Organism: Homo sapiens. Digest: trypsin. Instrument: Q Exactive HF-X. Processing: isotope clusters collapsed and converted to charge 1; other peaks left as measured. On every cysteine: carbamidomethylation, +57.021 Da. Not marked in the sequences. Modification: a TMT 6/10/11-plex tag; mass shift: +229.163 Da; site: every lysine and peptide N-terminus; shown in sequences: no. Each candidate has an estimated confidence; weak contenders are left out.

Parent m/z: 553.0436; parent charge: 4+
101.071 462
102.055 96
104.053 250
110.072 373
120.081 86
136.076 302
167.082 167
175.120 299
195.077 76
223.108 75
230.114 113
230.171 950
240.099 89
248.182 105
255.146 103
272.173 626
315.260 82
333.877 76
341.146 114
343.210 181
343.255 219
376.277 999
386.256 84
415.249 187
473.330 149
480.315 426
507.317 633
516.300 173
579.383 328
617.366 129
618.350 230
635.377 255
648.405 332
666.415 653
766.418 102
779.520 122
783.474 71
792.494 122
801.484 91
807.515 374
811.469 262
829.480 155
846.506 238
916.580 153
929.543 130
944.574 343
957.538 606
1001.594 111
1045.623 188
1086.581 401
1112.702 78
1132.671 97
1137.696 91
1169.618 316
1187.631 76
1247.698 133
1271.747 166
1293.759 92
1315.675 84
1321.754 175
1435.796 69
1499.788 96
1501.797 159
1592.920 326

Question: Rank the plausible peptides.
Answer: IHVSYQETQQMQMK
Estimated probability: 99%
Alternatives: none close

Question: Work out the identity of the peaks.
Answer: 101.071: imm Q | 102.055: imm E | 104.053: imm M | 110.072: imm H | 136.076: imm Y | 230.114: internal TQ | 230.171: tag ion | 315.260: a1 | 343.255: b1 | 376.277: y1 | 480.315: b2 | 507.317: y2 | 579.383: b3 | 617.366: y3-H2O | 618.350: y3-NH3 | 635.377: y3 | 648.405: b4-H2O | 666.415: b4 | 766.418: y4 | 801.484: a5 | 811.469: b5-H2O | 829.480: b5 | 929.543: a6 | 957.538: b6 | 1086.581: b7 | 1169.618: b8-H2O | 1187.631: b8

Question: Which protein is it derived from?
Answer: Kinectin (KTN1, Q86UP2), residues 394 to 407.

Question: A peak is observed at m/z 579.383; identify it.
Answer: Identity of m/z 579.383: b3 - the first 3 residues (IHV), charge 1+.

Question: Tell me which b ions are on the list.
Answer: b1, b2, b3, b4, b5, b6, b7 and b8.

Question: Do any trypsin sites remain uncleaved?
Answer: None.